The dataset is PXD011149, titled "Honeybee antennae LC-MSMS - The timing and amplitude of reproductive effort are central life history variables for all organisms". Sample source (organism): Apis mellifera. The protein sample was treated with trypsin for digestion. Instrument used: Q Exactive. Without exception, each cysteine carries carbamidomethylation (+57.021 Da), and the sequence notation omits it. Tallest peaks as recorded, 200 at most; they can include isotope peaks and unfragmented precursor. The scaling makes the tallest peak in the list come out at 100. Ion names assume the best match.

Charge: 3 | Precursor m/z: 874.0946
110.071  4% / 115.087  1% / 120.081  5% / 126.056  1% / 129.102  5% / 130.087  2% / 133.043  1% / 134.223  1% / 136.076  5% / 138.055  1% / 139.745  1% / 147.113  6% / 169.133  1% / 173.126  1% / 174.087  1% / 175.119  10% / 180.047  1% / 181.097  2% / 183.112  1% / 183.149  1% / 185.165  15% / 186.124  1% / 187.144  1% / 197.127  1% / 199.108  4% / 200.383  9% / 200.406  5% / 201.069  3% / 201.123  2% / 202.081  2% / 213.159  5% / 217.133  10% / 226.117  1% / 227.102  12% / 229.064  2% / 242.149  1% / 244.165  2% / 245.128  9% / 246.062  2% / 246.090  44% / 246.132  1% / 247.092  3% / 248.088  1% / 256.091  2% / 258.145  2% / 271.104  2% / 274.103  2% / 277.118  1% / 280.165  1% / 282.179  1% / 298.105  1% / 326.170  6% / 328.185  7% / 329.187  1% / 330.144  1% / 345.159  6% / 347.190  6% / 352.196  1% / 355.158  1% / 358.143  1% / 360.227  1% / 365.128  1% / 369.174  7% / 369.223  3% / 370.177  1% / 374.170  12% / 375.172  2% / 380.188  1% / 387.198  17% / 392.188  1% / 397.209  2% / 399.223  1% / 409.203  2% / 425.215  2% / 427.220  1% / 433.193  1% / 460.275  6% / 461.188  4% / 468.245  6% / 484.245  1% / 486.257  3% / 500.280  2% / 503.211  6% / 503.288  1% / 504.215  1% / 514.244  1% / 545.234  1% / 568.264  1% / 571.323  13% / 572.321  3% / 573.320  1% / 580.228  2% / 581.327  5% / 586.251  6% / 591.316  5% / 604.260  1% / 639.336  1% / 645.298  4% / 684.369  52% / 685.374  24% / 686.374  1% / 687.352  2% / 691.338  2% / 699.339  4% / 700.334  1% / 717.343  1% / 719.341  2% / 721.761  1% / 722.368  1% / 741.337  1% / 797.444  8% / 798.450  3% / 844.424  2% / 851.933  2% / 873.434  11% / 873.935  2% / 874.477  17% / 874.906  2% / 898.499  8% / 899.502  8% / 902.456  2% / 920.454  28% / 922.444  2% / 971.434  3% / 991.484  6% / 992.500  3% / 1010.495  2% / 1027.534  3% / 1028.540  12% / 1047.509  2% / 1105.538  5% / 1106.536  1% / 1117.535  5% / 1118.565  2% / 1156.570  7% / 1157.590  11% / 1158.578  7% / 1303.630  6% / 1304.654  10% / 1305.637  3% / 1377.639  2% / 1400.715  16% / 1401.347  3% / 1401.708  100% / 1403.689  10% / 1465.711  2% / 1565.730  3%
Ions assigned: 147.113 y1, 347.190 y3, 460.275 y4, 591.316 y5, 722.368 y6, 920.454 y8, 991.484 y9, 1105.538 y10, 1377.639 y13, 1565.730 y15, 213.159 b2, 328.185 b3, 399.223 b4, 486.257 b5, 1156.570 b11, 129.102 y1-H2O, 130.087 y1-NH3, 258.145 y2-H2O, 902.456 y8-H2O, 468.245 b5-H2O, 581.327 b6-H2O, 185.165 a2, 329.187 b3 M+1, 1106.536 y10 M+1
Sequence: VIDASIMPEVTSGNTNAPTMMIAEK
Estimated probability: 0.99
PTMs: none
Chemical formula: C110H186N28O39S3
Calculated monoisotopic mass: 2619.2594 Da
Protein: Glucose dehydrogenase [FAD, quinone] (LOC410733, A0A7M7GC96)
Taxon: Apis mellifera
Observed mass: 2619.262 Da
Residues the ladder does not order: V1-I2, I6-V10, G13-T15, P18-T19, A23-E24
Apparently also in the isolation window: MNVPFEETLPSLPDR/2 at m/z 872.93, with 175.119 y1, 246.090 b2, 345.159 b3, 387.198 y3, 500.280 y4, 684.369 y6, 797.444 y7, 898.499 y8, 1027.534 y9